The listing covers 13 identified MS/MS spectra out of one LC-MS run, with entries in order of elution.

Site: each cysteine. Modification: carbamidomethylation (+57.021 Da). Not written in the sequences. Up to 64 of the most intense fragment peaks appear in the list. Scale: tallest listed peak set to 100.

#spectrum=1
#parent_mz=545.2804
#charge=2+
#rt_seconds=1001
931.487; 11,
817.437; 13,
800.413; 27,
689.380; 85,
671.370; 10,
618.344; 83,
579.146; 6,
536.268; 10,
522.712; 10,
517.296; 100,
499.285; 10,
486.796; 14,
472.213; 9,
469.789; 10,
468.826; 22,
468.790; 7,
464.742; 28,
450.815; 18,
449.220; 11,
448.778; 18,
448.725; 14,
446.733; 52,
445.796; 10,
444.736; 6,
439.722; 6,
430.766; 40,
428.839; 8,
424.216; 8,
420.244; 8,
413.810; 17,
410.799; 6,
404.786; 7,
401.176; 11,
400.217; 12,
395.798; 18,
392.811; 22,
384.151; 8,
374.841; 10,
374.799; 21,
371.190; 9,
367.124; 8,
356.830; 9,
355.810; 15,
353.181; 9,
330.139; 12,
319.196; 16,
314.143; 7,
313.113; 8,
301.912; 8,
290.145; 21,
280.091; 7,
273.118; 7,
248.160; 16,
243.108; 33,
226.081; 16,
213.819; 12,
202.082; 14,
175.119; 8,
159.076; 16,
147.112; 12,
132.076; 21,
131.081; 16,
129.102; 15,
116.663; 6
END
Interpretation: ASNQATPTATK
Match confidence: 0.99
Other contenders: none
Protein: Protocadherin fat-like protein (M1SUQ8)
Organism: Stylophora pistillata
Peaks accounted for: 517.296 = y5 | 689.380 = y7 | 618.344 = y6 | 243.108 = internal NQ | 800.413 = y8-NH3 | 131.081 = a2 | 159.076 = b2 | 319.196 = y3 | 248.160 = y2 | 129.102 = y1-H2O | 202.082 = internal SN | 817.437 = y8 | 400.217 = y8-H2O^2+ | 147.112 = y1 | 330.139 = internal SNQ | 931.487 = y9 | 401.176 = b4 | 671.370 = y7-H2O | 536.268 = precursor-H2O^2+ | 499.285 = y5-H2O | 472.213 = b5 | 371.190 = internal ATPT | 384.151 = b4-NH3 | 420.244 = y4 | 314.143 = internal NQA | 273.118 = b3

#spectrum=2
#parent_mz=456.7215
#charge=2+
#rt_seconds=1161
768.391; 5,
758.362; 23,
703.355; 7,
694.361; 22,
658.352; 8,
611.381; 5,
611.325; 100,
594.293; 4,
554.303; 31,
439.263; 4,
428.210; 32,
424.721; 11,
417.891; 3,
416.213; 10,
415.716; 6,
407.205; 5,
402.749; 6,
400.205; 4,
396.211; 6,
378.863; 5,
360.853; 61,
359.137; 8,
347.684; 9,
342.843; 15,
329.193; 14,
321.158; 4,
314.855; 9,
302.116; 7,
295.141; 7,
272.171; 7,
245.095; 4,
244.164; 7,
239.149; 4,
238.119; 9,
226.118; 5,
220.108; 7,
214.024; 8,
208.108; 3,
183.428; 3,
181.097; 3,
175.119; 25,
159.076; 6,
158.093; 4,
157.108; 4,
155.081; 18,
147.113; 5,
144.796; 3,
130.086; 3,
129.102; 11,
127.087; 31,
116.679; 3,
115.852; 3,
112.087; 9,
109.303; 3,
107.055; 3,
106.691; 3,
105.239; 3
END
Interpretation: GPM[Oxidation]GPQGPR
Match confidence: 0.99
Other contenders: none
Protein: Thrombospondin-type laminin G domain and EAR repeat-containing protein (TSPEAR, A0A2B4SEF1)
Organism: Stylophora pistillata
Peaks accounted for: 611.325 = y6 | 428.210 = y8^2+ | 127.087 = a2 | 554.303 = y5 | 175.119 = y1 | 758.362 = y7 | 694.361 = y7-CH4SO | 155.081 = b2 | 329.193 = y3 | 424.721 = precursor-CH4SO^2+ | 112.087 = Imm-R-NH3 | 238.119 = b3-CH4SO | 359.137 = b4 | 302.116 = b3 | 272.171 = y2 | 295.141 = b4-CH4SO | 396.211 = y8-CH4SO^2+ | 226.118 = internal PQ | 594.293 = y6-NH3 | 157.108 = y1-H2O | 158.093 = y1-NH3 | 245.095 = internal PM[Oxidation]

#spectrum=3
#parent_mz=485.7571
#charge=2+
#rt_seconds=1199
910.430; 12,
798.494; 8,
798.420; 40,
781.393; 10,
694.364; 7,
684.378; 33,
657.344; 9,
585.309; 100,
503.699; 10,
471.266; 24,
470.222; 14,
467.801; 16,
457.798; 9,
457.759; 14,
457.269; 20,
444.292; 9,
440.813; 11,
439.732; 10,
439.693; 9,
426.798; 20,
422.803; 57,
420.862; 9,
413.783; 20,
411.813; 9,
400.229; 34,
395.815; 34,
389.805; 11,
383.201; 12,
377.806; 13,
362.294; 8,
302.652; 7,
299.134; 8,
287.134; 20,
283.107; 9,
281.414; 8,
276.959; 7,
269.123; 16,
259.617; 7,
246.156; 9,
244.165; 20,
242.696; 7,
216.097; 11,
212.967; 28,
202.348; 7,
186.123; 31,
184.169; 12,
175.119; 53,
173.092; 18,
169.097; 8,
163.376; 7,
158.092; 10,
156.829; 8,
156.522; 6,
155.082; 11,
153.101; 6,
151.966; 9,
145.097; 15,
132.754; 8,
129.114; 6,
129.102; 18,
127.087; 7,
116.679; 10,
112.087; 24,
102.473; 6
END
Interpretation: ATNVNAPQR
Match confidence: 0.99
Other contenders: none
Protein: Protocadherin Fat 4 (Fat4, A0A2B4S1B7)
Organism: Stylophora pistillata
Peaks accounted for: 585.309 = y5 | 175.119 = y1 | 798.420 = y7 | 400.229 = y3 | 684.378 = y6 | 471.266 = y4 | 112.087 = Imm-R-NH3 | 287.134 = b3 | 173.092 = b2 | 269.123 = b3-H2O | 145.097 = a2 | 383.201 = y3-NH3 | 155.082 = b2-H2O | 158.092 = y1-NH3 | 781.393 = y7-NH3 | 129.114 = Imm-R

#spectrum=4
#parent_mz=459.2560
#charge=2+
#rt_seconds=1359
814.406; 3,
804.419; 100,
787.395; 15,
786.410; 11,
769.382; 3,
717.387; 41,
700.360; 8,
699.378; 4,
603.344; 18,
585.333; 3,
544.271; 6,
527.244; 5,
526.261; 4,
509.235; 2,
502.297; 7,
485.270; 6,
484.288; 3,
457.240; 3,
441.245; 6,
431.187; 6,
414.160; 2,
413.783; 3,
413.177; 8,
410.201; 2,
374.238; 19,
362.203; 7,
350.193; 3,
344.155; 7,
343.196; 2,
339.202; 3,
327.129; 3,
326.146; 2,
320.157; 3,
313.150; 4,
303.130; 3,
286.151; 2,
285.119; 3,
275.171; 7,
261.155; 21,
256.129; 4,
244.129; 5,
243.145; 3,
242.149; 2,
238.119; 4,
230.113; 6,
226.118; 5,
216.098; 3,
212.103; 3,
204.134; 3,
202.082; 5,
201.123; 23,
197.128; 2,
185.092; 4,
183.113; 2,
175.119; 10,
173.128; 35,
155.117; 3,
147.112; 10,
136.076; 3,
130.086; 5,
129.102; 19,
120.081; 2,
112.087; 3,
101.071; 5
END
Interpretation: ISNTQLNK
Match confidence: 0.99
Other contenders: none
Peaks accounted for: 804.419 = y7 | 717.387 = y6 | 173.128 = a2 | 201.123 = b2 | 261.155 = y2 | 129.102 = y1-H2O | 374.238 = y3 | 603.344 = y5 | 787.395 = y7-NH3 | 786.410 = y7-H2O | 147.112 = y1 | 700.360 = y6-NH3 | 344.155 = internal NTQ | 502.297 = y4 | 544.271 = b5 | 230.113 = internal TQ | 431.187 = internal SNTQ | 485.270 = y4-NH3 | 130.086 = y1-NH3 | 527.244 = b5-NH3 | 101.071 = Imm-Q | 244.129 = y2-NH3 | 202.082 = internal SN | 526.261 = b5-H2O | 699.378 = y6-H2O | 484.288 = y4-H2O | 457.240 = internal NTQL | 303.130 = internal SNT | 285.119 = internal SNT-H2O | 216.098 = internal NT | 585.333 = y5-H2O | 243.145 = y2-H2O | 350.193 = y6-H2O^2+ | 212.103 = internal TQ-H2O | 242.149 = internal QL | 343.196 = internal TQL | 183.113 = b2-H2O | 326.146 = internal NTQ-H2O

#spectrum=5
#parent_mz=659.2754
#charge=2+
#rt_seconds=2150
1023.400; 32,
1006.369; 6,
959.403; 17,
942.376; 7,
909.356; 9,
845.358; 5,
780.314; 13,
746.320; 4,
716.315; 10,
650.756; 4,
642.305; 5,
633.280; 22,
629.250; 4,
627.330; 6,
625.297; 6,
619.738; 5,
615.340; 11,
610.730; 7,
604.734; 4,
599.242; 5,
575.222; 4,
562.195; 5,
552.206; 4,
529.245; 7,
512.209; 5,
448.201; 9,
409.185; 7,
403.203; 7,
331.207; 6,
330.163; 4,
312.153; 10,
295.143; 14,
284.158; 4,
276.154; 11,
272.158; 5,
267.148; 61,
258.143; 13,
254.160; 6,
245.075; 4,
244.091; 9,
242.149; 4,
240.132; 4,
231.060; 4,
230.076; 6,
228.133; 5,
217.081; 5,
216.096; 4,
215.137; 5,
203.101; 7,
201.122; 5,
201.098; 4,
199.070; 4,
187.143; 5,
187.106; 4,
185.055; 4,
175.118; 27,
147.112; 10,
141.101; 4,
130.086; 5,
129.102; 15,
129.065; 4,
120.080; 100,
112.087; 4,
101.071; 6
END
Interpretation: FFNEM[Oxidation]GQGDEK
Match confidence: 0.99
Other contenders: none
Protein: ADAM 17-like protease (Tace, A0A2B4SEW7)
Organism: Stylophora pistillata
Peaks accounted for: 120.080 = Imm-F | 267.148 = a2 | 1023.400 = y9 | 633.280 = y6 | 959.403 = y9-CH4SO | 129.102 = y1-H2O | 295.143 = b2 | 258.143 = y2-H2O | 780.314 = y7 | 276.154 = y2 | 716.315 = y7-CH4SO | 147.112 = y1 | 909.356 = y8 | 244.091 = internal NE | 448.201 = y4 | 409.185 = b3 | 1006.369 = y9-NH3 | 101.071 = Imm-Q | 217.081 = internal DE-CO | 130.086 = y1-NH3 | 845.358 = y8-CH4SO | 650.756 = precursor-NH3^2+ | 245.075 = internal DE | 216.096 = internal NE-CO

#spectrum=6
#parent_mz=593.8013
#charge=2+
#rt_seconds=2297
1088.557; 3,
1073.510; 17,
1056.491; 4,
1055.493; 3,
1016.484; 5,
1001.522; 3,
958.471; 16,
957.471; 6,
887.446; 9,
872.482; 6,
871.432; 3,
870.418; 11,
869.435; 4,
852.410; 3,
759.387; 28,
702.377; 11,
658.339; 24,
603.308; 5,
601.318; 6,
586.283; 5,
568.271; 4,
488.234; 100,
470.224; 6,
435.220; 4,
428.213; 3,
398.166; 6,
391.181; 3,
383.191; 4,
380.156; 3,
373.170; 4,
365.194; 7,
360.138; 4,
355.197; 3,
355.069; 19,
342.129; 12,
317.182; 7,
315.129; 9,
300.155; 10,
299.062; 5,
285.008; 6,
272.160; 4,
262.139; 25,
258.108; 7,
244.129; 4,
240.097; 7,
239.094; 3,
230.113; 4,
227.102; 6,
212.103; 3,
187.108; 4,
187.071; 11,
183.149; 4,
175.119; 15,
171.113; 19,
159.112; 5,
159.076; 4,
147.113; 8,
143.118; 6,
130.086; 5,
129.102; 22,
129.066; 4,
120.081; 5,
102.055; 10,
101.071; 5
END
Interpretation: LGEQTGLPEDK
Match confidence: 0.99
Other contenders: none
Protein: Otoancorin (Otoa, A0A2B4SUC9)
Organism: Stylophora pistillata
Peaks accounted for: 488.234 = y4 | 759.387 = y7 | 262.139 = y2 | 658.339 = y6 | 129.102 = y1-H2O | 171.113 = b2 | 1073.510 = y10 | 342.129 = internal PED | 870.418 = y8-NH3 | 187.071 = internal GE | 102.055 = Imm-E | 300.155 = b3 | 315.129 = internal GEQ | 887.446 = y8 | 147.113 = y1 | 240.097 = internal EQ-H2O | 258.108 = internal EQ | 143.118 = a2 | 601.318 = y5 | 470.224 = y4-H2O | 227.102 = internal PE | 101.071 = Imm-Q | 130.086 = y1-NH3 | 1016.484 = y9 | 586.283 = b6 | 272.160 = a3 | 244.129 = y2-H2O | 373.170 = y3-H2O | 568.271 = b6-H2O | 159.076 = internal TG | 435.220 = y8-H2O^2+ | 1056.491 = y10-NH3 | 869.435 = y8-H2O | 230.113 = internal QT | 428.213 = b4 | 212.103 = internal QT-H2O | 1055.493 = y10-H2O | 391.181 = y3

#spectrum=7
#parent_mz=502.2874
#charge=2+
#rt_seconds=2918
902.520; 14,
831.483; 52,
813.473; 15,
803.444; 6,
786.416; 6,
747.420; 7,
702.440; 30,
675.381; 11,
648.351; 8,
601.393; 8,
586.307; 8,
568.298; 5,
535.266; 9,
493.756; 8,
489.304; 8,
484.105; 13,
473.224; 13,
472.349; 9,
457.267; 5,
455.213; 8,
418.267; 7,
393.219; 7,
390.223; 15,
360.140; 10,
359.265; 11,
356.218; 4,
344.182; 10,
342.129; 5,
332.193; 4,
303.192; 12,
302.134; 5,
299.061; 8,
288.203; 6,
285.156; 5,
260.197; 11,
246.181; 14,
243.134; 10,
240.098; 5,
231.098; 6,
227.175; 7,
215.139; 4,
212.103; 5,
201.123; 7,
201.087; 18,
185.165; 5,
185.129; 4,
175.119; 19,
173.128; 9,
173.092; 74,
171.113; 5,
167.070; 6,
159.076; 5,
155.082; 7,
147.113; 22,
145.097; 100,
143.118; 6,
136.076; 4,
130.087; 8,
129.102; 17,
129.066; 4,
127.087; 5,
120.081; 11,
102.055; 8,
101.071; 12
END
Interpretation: TAETELIVK
Match confidence: 0.99
Other contenders: none
Protein: Protocadherin Fat 4 (Fat4, A0A2B4S1B7)
Organism: Stylophora pistillata
Peaks accounted for: 145.097 = a2 | 173.092 = b2 | 831.483 = y7 | 702.440 = y6 | 147.113 = y1 | 201.087 = internal AE | 129.102 = y1-H2O | 813.473 = y7-H2O | 246.181 = y2 | 902.520 = y8 | 473.224 = internal ETEL | 359.265 = y3 | 344.182 = internal TEL | 360.140 = internal ETE | 243.134 = internal EL | 472.349 = y4 | 102.055 = Imm-E | 130.087 = y1-NH3 | 601.393 = y5 | 155.082 = b2-H2O | 227.175 = internal LI | 231.098 = internal ET | 342.129 = internal ETE-H2O | 302.134 = b3 | 457.267 = internal TELI | 215.139 = internal EL-CO | 356.218 = internal ELI

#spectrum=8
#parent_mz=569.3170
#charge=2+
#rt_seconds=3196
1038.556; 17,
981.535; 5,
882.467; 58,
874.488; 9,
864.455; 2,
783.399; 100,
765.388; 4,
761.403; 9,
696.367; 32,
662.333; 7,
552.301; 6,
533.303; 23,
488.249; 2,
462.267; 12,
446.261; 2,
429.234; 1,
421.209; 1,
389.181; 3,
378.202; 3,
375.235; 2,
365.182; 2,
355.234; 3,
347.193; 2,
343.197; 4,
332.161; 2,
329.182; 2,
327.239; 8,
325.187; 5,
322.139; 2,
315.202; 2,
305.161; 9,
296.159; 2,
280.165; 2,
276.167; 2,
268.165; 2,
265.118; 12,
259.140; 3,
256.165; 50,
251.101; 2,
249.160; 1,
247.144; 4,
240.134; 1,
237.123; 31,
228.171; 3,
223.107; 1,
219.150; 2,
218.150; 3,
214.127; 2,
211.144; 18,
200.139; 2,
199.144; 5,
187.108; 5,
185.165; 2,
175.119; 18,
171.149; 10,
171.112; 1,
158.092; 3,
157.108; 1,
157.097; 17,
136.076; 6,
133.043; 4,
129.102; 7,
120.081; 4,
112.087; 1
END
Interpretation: VGVVSYASVTR
Match confidence: 0.99
Other contenders: none
Protein: Collagen alpha-4(VI) chain (Col6a4, A0A2B4RH85)
Organism: Stylophora pistillata
Peaks accounted for: 783.399 = y7 | 882.467 = y8 | 256.165 = b3 | 696.367 = y6 | 533.303 = y5 | 175.119 = y1 | 157.097 = b2 | 1038.556 = y10 | 462.267 = y4 | 171.149 = internal VV-CO | 327.239 = a4 | 129.102 = a2 | 136.076 = Imm-Y | 981.535 = y9 | 199.144 = internal VV | 187.108 = internal VS | 343.197 = internal GVVS | 765.388 = y7-H2O | 259.140 = y2-NH3 | 228.171 = a3 | 355.234 = b4 | 158.092 = y1-NH3 | 276.167 = y2 | 375.235 = y3 | 251.101 = internal SY | 864.455 = y8-H2O | 322.139 = internal SYA | 421.209 = internal VSYA | 112.087 = Imm-R-NH3 | 157.108 = y1-H2O | 223.107 = internal SY-CO

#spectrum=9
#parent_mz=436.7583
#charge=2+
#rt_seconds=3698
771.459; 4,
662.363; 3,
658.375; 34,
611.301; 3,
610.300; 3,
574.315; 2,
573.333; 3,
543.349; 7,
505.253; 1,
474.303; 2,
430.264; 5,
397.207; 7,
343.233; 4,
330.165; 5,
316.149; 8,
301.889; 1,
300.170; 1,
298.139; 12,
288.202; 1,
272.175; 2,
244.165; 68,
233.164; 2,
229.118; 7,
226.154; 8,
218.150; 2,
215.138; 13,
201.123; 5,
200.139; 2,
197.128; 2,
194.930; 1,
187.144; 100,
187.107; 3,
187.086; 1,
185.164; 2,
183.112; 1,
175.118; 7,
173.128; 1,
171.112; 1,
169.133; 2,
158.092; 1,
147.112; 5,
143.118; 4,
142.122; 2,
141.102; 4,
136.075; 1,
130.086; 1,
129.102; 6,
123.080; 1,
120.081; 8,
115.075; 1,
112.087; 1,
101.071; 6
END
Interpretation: TLDLSVPK
Match confidence: 0.99
Other contenders: none
Protein: CD109 antigen (CD109, A0A2B4SN98)
Organism: Stylophora pistillata
Peaks accounted for: 187.144 = a2 | 244.165 = y2 | 658.375 = y6 | 215.138 = b2 | 298.139 = internal DLS-H2O | 226.154 = y2-H2O | 316.149 = internal DLS | 543.349 = y5 | 229.118 = internal LD | 129.102 = y1-H2O | 147.112 = y1 | 201.123 = internal LS | 330.165 = b3 | 430.264 = y4 | 343.233 = y3 | 771.459 = y7 | 187.107 = internal SV | 272.175 = y5^2+ | 197.128 = b2-H2O | 173.128 = internal LS-CO | 130.086 = y1-NH3 | 183.112 = internal LS-H2O

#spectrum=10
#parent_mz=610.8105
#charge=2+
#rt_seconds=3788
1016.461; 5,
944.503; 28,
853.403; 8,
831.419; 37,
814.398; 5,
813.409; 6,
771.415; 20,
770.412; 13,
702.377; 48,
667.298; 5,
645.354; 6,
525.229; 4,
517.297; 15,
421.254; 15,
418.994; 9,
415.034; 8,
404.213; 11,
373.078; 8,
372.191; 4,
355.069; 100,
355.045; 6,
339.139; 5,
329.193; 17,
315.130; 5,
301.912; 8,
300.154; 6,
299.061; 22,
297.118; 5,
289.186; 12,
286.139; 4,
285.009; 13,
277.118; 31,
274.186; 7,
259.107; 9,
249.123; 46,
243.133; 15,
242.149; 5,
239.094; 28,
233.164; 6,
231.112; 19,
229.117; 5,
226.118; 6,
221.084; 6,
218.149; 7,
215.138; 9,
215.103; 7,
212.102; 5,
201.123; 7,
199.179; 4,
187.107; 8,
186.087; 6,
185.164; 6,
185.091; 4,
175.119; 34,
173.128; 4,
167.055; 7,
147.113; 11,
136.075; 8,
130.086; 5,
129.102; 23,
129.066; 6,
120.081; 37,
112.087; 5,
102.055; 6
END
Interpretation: EFLEGQLDAAK
Match confidence: 0.99
Other contenders: none
Peaks accounted for: 702.377 = y7 | 249.123 = a2 | 831.419 = y8 | 120.081 = Imm-F | 277.118 = b2 | 944.503 = y9 | 129.102 = y1-H2O | 517.297 = y5 | 289.186 = y3 | 147.113 = y1 | 404.213 = y4 | 259.107 = b2-H2O | 201.123 = y2-NH3 | 218.149 = y2 | 102.055 = a1 | 645.354 = y6 | 300.154 = internal LEG | 813.409 = y8-H2O | 297.118 = internal EGQ-H2O | 814.398 = y8-NH3 | 130.086 = y1-NH3 | 315.130 = internal EGQ | 372.191 = b3-H2O

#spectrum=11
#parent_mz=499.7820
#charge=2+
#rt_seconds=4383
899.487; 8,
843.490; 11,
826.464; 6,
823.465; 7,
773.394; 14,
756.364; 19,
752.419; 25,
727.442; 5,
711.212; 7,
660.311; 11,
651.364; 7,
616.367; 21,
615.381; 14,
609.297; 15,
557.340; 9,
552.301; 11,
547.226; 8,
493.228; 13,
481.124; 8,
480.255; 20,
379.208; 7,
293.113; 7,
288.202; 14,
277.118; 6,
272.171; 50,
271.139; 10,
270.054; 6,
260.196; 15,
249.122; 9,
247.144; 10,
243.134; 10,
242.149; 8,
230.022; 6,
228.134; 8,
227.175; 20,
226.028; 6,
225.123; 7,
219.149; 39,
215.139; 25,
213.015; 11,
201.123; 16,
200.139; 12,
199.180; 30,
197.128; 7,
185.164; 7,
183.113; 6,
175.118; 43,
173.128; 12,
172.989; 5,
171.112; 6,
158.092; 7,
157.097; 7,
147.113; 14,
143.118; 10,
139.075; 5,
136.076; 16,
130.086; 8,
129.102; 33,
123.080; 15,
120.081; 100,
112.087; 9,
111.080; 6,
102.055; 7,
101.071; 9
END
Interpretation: VFTVYEIK
Match confidence: 0.99
Other contenders: none
Protein: Protein sidekick-1 (SDK1, A0A2B4RTV5)
Organism: Stylophora pistillata
Peaks accounted for: 120.081 = Imm-F | 219.149 = a2 | 129.102 = y1-H2O | 752.419 = y6 | 136.076 = Imm-Y | 260.196 = y2 | 147.113 = y1 | 493.228 = internal TVYE | 552.301 = y4 | 247.144 = b2 | 899.487 = y7 | 130.086 = y1-NH3 | 102.055 = Imm-E | 651.364 = y5

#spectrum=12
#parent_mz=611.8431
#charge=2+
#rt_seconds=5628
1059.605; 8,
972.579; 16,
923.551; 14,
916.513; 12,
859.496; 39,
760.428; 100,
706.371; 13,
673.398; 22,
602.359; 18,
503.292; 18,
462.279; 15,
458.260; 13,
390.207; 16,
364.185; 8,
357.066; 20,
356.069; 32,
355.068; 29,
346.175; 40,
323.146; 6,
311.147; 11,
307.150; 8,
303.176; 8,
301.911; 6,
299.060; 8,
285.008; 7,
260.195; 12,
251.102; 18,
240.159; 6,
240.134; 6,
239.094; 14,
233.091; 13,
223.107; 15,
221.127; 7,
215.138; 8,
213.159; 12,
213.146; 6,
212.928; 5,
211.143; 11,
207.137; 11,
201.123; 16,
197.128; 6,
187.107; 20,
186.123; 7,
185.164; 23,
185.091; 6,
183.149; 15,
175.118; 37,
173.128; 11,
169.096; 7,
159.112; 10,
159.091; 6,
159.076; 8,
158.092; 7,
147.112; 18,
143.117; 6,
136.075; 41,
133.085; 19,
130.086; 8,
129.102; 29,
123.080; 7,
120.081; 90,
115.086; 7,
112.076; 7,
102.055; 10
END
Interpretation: YSLVSAVLSGAR
Match confidence: 0.99
Other contenders: none
Protein: Uncharacterized protein (AWC38_SpisGene4247, A0A2B4SR76)
Organism: Stylophora pistillata
Peaks accounted for: 760.428 = y8 | 136.075 = Imm-Y | 346.175 = b3-H2O | 859.496 = y9 | 175.118 = y1 | 185.164 = internal LV-CO | 673.398 = y7 | 187.107 = internal VS | 251.102 = b2 | 503.292 = y5 | 602.359 = y6 | 201.123 = internal SL | 972.579 = y10 | 390.207 = y4 | 223.107 = a2 | 233.091 = b2-H2O | 213.159 = internal LV | 173.128 = internal SL-CO | 159.112 = internal VS-CO | 159.076 = internal SA | 364.185 = b3 | 1059.605 = y11 | 303.176 = y3 | 158.092 = y1-NH3 | 169.096 = internal VS-H2O

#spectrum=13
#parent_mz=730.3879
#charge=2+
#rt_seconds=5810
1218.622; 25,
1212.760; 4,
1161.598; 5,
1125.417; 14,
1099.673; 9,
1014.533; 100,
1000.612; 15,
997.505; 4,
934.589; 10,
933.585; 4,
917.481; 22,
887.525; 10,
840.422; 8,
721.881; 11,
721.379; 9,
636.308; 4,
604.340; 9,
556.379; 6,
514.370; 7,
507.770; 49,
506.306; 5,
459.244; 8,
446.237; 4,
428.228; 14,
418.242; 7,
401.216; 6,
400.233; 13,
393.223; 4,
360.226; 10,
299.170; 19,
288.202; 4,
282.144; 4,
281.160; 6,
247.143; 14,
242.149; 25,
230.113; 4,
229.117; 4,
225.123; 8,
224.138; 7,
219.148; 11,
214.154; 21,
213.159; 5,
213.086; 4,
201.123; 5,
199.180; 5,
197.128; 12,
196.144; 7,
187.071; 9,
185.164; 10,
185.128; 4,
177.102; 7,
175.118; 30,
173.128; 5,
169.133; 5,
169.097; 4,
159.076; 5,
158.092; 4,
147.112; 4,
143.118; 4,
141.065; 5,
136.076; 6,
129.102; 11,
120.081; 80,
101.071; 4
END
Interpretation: QLGFPPAIQAFDR
Match confidence: 0.99
Other contenders: none
Protein: Deleted in malignant brain tumors 1 protein (Dmbt1, A0A2B4RL55)
Organism: Stylophora pistillata
Peaks accounted for: 1014.533 = y9 | 120.081 = Imm-F | 507.770 = y9^2+ | 175.118 = y1 | 1218.622 = y11 | 242.149 = b2 | 917.481 = y8 | 214.154 = a2 | 299.170 = b3 | 428.228 = b4-H2O | 721.881 = precursor-H2O^2+ 13C | 721.379 = precursor-H2O^2+ | 459.244 = y8^2+ | 225.123 = b2-NH3 | 224.138 = b2-H2O | 418.242 = a4 | 281.160 = b3-H2O | 1161.598 = y10 | 636.308 = y5 | 446.237 = b4 | 169.097 = internal PA | 101.071 = a1 | 185.128 = internal AI | 997.505 = y9-NH3 | 282.144 = b3-NH3 | 158.092 = y1-NH3

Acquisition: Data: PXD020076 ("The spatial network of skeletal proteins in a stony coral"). The sample was obtained from Stylophora pistillata. Experimental condition: material: skeleton (cleaned skeletal powder); treatment: BS3 cross-linking; extract: EDTA-insoluble skeletal organic matrix. Peptides were produced with trypsin as the protease. Acquired on Q Exactive HF.